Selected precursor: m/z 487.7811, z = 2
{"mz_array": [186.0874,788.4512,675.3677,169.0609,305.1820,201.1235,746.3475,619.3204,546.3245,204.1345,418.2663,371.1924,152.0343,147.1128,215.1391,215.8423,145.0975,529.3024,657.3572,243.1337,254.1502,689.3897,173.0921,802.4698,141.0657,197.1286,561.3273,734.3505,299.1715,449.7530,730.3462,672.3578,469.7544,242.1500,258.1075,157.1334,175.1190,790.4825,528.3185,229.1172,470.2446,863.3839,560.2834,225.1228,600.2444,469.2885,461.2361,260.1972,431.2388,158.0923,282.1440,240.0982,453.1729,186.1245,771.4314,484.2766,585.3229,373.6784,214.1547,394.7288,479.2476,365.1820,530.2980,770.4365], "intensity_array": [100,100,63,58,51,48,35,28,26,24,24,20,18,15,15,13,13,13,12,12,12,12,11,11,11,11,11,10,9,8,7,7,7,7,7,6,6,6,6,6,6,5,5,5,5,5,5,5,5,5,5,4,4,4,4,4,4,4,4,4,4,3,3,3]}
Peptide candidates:
* TAIQATEIK (90%)
Modifications: none
Mass error: +3.3 ppm
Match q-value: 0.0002
Organism: Bos taurus
Measured neutral mass: 973.548 Da
Ion assignments:
* 145.0975 = a2
* 147.1128 = y1
* 173.0921 = b2
* 260.1972 = y2
* 561.3273 = y5
* 672.3578 = y6-NH3
* 689.3897 = y6
* 802.4698 = y7

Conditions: The sample originates from Bos taurus. Experimental condition: material: testes parenchyma. Digest: trypsin. The fragmentation method was HCD, and the measurements were made on Q Exactive.